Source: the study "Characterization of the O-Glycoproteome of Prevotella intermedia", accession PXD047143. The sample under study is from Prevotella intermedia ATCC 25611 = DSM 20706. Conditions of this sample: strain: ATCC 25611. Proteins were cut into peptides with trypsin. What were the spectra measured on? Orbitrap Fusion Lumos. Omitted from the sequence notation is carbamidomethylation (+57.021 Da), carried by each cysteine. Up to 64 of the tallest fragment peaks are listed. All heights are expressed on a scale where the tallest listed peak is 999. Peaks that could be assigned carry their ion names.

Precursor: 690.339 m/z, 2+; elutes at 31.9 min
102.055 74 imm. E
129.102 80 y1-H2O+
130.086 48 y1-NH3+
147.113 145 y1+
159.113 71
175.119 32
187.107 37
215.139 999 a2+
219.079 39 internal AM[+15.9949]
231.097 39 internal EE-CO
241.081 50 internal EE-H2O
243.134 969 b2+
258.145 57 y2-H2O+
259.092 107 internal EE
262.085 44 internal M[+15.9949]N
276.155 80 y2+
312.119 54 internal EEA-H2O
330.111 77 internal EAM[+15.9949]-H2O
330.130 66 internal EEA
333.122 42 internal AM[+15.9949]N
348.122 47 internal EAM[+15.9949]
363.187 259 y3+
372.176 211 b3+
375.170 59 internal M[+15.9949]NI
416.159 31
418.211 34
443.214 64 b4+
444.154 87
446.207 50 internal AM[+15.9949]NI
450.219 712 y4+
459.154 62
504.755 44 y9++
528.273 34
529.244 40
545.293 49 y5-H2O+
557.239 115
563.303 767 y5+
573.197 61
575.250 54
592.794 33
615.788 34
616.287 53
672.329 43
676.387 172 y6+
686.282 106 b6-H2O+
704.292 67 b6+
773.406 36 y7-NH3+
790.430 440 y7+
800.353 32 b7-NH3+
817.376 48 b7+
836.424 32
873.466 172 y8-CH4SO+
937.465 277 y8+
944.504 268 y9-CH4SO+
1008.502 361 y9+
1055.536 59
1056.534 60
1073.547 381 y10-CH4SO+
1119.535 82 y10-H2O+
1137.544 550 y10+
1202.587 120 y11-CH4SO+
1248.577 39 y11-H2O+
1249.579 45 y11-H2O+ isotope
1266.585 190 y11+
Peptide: IEEAM[+15.9949]NILSSEK, probability 99%
Mods: oxidation on M5; Theoretical neutral mass: 1378.6650 Da; Intensity explained: 90%; Bonds covered: 11 of 11; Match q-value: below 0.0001; Residues the ladder does not order: none